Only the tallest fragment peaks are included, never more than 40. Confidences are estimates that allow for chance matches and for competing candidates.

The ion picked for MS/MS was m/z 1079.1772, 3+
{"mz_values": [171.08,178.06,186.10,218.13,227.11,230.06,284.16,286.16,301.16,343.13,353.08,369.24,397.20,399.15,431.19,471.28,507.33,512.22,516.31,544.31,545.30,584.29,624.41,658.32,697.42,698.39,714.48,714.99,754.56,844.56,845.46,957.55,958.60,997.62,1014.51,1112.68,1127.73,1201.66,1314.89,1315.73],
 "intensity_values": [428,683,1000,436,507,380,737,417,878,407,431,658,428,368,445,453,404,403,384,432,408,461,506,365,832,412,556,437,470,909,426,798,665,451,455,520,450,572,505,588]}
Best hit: (cam)-KDPEGLFLQDNIVAEFSVDENGHM(ox)SATAK - uncertain
Observed mass: 3234.510 Da
Ion assignments: y2 +AK (218.13) | y6 (624.41) | b1 +(cam)-K (186.10) | b2 +D (301.16) | b5 +PEG (584.29) | b6 +L (697.42) | b7 +F (844.56) | b8 +L (957.55) | b12++ (714.48) | b6 13C (698.39) | b7 13C (845.46)

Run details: The peptides result from digestion with trypsin. Fragmentation type: HCD. The fragment scans are low resolution (about ±0.5 m/z).